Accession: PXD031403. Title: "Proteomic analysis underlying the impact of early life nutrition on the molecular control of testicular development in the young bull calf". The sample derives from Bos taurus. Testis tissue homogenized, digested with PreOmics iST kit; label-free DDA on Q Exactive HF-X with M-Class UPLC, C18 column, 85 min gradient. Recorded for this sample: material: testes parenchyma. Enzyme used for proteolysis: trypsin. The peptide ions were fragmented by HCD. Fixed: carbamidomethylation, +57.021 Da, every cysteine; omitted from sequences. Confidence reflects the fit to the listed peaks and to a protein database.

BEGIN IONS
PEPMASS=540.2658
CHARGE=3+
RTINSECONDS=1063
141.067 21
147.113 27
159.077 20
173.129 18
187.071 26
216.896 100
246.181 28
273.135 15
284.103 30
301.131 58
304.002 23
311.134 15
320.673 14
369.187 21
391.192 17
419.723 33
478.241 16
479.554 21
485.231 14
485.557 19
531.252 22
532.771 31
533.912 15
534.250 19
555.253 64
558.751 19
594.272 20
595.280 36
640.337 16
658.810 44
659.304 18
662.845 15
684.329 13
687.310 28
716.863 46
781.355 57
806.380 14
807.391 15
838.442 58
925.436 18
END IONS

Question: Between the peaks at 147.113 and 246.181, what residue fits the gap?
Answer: The gap is 99.068, which matches valine (V), residue mass 99.068.

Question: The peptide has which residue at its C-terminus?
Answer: Lysine, written K.

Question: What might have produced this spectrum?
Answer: GEPRDPEPTHQEVK
Confidence: 0.99

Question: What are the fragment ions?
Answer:
147.113,y1
159.077,a2
187.071,b2
246.181,y2
320.673,y5(2+)
369.187,internal PRD
419.723,y7(2+)
478.241,y12(3+)
532.771,y9(2+)
555.253,b5
558.751,b10(2+)
595.280,internal PRDPE
640.337,y5
687.310,b12(2+)
716.863,y12(2+)
781.355,b7
838.442,y7